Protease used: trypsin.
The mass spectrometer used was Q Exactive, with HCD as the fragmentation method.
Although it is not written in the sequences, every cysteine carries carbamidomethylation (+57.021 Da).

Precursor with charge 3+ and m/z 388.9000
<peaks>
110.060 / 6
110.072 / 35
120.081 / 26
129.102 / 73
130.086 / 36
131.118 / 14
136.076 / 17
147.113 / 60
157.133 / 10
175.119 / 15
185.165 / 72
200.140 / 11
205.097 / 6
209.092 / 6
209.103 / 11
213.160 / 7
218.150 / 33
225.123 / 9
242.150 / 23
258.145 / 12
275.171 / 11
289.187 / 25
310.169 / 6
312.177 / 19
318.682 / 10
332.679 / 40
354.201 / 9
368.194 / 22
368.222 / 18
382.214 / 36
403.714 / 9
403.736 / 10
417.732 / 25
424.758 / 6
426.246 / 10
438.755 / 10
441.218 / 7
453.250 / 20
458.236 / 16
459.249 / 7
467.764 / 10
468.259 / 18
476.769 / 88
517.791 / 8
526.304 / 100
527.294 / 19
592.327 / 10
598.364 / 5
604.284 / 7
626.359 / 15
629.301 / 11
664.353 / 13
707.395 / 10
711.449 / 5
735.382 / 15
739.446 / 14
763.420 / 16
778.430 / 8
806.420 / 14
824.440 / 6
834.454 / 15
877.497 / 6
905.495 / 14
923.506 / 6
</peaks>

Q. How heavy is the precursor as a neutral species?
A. 1163.678 Da; that is (m/z − 1.00728) times 3.

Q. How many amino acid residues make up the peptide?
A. The peptide has 10 residues.

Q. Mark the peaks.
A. immonium H = 110.072, y1-H2O = 129.102, y1-NH3 = 130.086, y1 = 147.113, a2 = 185.165, y2-H2O = 200.140, internal HA = 209.103, b2 = 213.160, y2 = 218.150, y3 = 289.187, y7-H2O 2+ = 403.736, y4 = 426.246, b7 2+ = 438.755, y8-H2O 2+ = 467.764, y8-NH3 2+ = 468.259, y8 2+ = 476.769, y9-NH3 2+ = 517.791, y9 2+ = 526.304, internal QRLE = 527.294, a6 = 711.449, b6 = 739.446

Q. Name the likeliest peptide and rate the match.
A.
  LVQRLEHAAK (99%)

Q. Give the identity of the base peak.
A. The peak at m/z 526.304 is assigned to y9 2+, which represents the last 9 residues (VQRLEHAAK), charge 2+.